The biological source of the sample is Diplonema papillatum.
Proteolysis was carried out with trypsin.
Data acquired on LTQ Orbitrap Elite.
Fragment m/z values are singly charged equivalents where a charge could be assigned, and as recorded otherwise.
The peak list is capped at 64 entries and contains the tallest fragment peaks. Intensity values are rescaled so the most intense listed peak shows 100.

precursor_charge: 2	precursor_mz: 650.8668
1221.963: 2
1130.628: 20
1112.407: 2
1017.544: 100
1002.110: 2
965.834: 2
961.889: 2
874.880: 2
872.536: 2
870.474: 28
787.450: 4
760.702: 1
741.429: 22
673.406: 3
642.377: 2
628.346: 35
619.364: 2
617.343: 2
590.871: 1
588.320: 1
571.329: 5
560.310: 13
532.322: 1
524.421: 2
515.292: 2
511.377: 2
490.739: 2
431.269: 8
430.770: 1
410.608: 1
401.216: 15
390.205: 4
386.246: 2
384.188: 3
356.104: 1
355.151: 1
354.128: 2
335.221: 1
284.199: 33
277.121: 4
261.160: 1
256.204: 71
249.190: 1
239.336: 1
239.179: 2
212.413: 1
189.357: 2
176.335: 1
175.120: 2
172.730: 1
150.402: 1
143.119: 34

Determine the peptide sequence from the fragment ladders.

With a charge of 2+, the precursor at m/z 650.8668 amounts to 1299.719 Da as a neutral molecule.

y-ion ladder, read starting at the C-terminus, from H2O plus a proton (19.018):
y1 175.120: +156.102 = R
y3 401.216: +226.096 = possibly E + P
y5 571.329: +170.113 = possibly A + V, or G + L/I
y6 628.346: +57.017 = G
y7 741.429: +113.083 = L/I
y8 870.474: +129.045 = E
y9 1017.544: +147.070 = F
y10 1130.628: +113.084 = L/I
MH+ exceeds the last y ion by 170.10, corresponding to possibly A + V, or G + L/I

From a start of one proton (1.007), the b ions read from the N-terminal end:
b 284.199: +283.192 = an unassigned stretch
b 431.269: +147.070 = F
b 560.310: +129.041 = E

Reading, N- to C-terminus: <170.10>LFELG<170.113><226.096>R (unresolved stretches are given as masses). Leu and Ile weigh the same, so both are written L.

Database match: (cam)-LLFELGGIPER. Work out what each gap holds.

170.10 Da is (cam)-L, whose residues add up to 170.106.
170.113 Da is GI, whose residues add up to 170.106.
226.096 Da is PE, whose residues add up to 226.095.
The peptide's calculated mass is 1299.719 Da.

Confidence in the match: high
What each peak is:
175.12,y1 +R
401.22,y3 +PE
571.33,y5 +GI
628.35,y6 +G
741.43,y7 +L
870.47,y8 +E
1017.54,y9 +F
1130.63,y10 +L
284.20,b2 +(cam)-LL
431.27,b3 +F
560.31,b4 +E
384.19,y3-NH3
143.12,a1
256.20,a2
261.16,internal LF
277.12,internal FE
390.21,internal LFE